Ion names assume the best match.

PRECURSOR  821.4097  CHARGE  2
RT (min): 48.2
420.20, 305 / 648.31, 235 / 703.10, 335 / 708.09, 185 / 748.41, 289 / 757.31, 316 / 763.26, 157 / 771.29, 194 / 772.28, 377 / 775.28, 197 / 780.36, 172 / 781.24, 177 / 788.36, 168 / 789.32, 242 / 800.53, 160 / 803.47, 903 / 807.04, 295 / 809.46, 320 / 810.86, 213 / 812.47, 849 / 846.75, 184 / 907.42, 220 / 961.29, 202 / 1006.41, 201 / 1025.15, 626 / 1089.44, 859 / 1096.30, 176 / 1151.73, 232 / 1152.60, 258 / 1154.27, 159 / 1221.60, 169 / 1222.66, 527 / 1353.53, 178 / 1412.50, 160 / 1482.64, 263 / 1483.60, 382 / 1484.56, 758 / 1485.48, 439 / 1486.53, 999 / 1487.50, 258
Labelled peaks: no assignments
Potential peptides: no reliable match

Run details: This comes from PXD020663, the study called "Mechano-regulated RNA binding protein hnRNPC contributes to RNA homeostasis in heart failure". Species: Homo sapiens. Peptides were generated by digestion with trypsin. Acquired on Orbitrap Fusion Lumos with CID. MS2 resolution: low (0.5 m/z tolerance).